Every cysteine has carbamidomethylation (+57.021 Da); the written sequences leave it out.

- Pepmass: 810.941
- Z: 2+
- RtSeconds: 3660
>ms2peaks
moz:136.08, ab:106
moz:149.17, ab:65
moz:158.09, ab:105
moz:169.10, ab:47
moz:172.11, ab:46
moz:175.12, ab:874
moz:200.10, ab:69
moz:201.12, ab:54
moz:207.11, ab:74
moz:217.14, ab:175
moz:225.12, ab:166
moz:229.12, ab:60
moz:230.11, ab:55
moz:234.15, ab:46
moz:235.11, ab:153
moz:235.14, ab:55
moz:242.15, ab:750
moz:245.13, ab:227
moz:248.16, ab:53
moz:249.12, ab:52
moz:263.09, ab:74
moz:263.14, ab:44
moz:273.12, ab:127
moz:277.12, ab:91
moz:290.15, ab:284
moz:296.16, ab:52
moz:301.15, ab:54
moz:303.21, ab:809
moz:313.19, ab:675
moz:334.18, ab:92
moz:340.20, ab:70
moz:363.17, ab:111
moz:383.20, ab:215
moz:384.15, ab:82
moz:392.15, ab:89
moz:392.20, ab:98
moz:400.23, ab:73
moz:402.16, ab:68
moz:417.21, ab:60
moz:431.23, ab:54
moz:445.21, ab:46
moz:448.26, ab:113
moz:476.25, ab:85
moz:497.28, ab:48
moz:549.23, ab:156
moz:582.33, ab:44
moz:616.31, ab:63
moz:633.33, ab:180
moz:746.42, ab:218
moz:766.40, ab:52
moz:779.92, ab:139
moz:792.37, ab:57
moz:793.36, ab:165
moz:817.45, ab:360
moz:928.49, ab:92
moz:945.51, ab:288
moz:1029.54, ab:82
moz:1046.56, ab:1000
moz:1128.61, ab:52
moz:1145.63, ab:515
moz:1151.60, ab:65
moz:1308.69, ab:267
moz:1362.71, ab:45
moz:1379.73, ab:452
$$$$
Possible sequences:
1. LQAYVTQAINTDKR 0.99
Formula: C70H117N21O23
Explained intensity: 75%
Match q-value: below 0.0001
Protein: Autotransporter beta-domain protein (HMPREF0397_2106, D5RFX1)
Explained peaks:
  136.08 Y immonium
  158.09 y1-17
  172.11 internal QA-28
  175.12 y1
  200.10 internal QA
  201.12 internal VT
  207.11 internal AY-28
  225.12 b2-17
  230.11 internal TQ
  235.11 internal AY
  235.14 internal YV-28
  242.15 b2
  263.14 internal YV
  296.16 b3-17
  301.15 internal TQA
  303.21 y2
  313.19 b3
  334.18 internal AYV
  363.17 internal QAY
  400.23 y3-18
  448.26 a4
  476.25 b4
  616.31 y5-17
  633.33 y5
  746.42 y6
  817.45 y7
  928.49 y8-17
  945.51 y8
  1029.54 y9-17
  1046.56 y9
  1128.61 y10-17
  1145.63 y10
  1308.69 y11
  1362.71 y12-17
  1379.73 y12

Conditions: Organism: Fusobacterium nucleatum subsp. nucleatum ATCC 23726. Sample details: strain: ATCC 23726; material: cells; genome: NZ_CP028109.1. Protease for the digest: trypsin. Instrument = Orbitrap Fusion; fragmentation = HCD.